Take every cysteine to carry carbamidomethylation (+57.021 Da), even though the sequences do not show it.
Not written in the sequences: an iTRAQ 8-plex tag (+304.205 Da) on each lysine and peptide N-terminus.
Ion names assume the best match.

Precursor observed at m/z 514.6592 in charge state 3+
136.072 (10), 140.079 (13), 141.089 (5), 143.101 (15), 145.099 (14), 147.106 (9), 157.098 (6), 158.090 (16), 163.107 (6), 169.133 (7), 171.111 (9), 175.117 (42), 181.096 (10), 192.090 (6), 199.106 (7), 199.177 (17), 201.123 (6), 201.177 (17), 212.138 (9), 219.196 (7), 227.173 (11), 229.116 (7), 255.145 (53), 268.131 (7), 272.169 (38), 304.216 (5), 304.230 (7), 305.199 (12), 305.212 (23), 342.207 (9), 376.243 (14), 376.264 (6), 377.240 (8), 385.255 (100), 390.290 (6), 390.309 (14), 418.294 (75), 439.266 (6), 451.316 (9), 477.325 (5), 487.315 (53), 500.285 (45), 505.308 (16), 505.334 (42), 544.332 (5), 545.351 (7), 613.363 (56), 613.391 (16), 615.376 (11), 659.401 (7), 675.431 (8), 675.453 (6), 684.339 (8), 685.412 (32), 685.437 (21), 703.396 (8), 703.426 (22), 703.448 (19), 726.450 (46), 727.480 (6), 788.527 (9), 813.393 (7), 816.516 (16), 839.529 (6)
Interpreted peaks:
175.117 y1
272.169 y2
385.255 y3
500.285 y4
613.363 y5
726.450 y6
839.529 y7
418.294 b1
505.334 b2
703.426 b4
816.516 b5
158.090 y1-NH3
255.145 y2-NH3
487.315 b2-H2O
685.412 b4-H2O
390.309 a1
477.325 a2
675.431 a4
171.111 PT-CO internal
181.096 PT-H2O internal
199.106 PT internal
201.123 LD-CO internal
227.173 IL internal
229.116 LD internal
305.212 intact tag
Top candidate: ISPTILLDIPR - 0.99
Mods: only the fixed ones | Elemental formula: C64[13C]7H124N17[15N]O19 | Mass error: +4.0 ppm | Share of listed intensity explained: 66% | Backbone bonds with an ion: 9 of 10 | Neutral mass: 1540.956 Da | Stretches of unproven order: P3-T4

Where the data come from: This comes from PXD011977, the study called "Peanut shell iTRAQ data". The sample was obtained from Arachis hypogaea. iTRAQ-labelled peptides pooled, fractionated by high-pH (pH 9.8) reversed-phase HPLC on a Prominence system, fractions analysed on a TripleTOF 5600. Protein digestion was performed with trypsin. Instrument: TripleTOF 5600.